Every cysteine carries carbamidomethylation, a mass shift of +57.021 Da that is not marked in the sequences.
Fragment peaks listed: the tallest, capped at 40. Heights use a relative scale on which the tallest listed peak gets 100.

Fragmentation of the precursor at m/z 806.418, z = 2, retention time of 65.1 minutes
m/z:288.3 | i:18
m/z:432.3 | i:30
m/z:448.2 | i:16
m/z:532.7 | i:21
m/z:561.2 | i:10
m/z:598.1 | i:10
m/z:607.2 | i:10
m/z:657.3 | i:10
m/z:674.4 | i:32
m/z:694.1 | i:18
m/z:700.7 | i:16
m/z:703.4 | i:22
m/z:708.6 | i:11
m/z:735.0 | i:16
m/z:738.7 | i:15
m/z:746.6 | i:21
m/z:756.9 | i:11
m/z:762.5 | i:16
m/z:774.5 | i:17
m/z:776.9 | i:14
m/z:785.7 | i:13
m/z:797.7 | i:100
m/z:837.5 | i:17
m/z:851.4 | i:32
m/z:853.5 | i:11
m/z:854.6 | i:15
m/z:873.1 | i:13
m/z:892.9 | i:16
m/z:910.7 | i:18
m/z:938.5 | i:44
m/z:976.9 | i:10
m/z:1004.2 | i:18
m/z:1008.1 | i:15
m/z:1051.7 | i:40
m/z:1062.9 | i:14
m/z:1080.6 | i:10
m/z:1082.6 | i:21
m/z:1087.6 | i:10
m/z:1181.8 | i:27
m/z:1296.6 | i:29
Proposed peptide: WLGGM(+15.99)LTNFQTISK
Estimated confidence: medium
Close rivals: W(+15.99)LGGMLTNFQTISK (very low)
Localization is not certain.
Observed mass: 1610.821 Da
Ions assigned (best match):
m/z:288.3 | i:18 | id:unknown
m/z:432.3 | i:30 | id:unknown
m/z:448.2 | i:16 | id:y4
m/z:532.7 | i:21 | id:unknown
m/z:561.2 | i:10 | id:b5
m/z:598.1 | i:10 | id:unknown
m/z:607.2 | i:10 | id:unknown
m/z:657.3 | i:10 | id:unknown
m/z:674.4 | i:32 | id:b6
m/z:694.1 | i:18 | id:unknown
m/z:700.7 | i:16 | id:unknown
m/z:703.4 | i:22 | id:unknown
m/z:708.6 | i:11 | id:unknown
m/z:735.0 | i:16 | id:unknown
m/z:738.7 | i:15 | id:unknown
m/z:746.6 | i:21 | id:unknown
m/z:756.9 | i:11 | id:unknown
m/z:762.5 | i:16 | id:unknown
m/z:774.5 | i:17 | id:unknown
m/z:776.9 | i:14 | id:unknown
m/z:785.7 | i:13 | id:unknown
m/z:797.7 | i:100 | id:precursor-H2O(2+)
m/z:837.5 | i:17 | id:y7
m/z:851.4 | i:32 | id:unknown
m/z:853.5 | i:11 | id:unknown
m/z:854.6 | i:15 | id:unknown
m/z:873.1 | i:13 | id:unknown
m/z:892.9 | i:16 | id:unknown
m/z:910.7 | i:18 | id:unknown
m/z:938.5 | i:44 | id:y8
m/z:976.9 | i:10 | id:unknown
m/z:1004.2 | i:18 | id:unknown
m/z:1008.1 | i:15 | id:unknown
m/z:1051.7 | i:40 | id:y9
m/z:1062.9 | i:14 | id:unknown
m/z:1080.6 | i:10 | id:unknown
m/z:1082.6 | i:21 | id:unknown
m/z:1087.6 | i:10 | id:unknown
m/z:1181.8 | i:27 | id:unknown
m/z:1296.6 | i:29 | id:unknown

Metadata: Source organism: Cutibacterium granulosum DSM 20700. Peptides were generated by digestion with trypsin. Fragmentation: CID; instrument: Orbitrap Fusion Lumos. Low-resolution MS/MS; allow 0.5 m/z on fragment masses.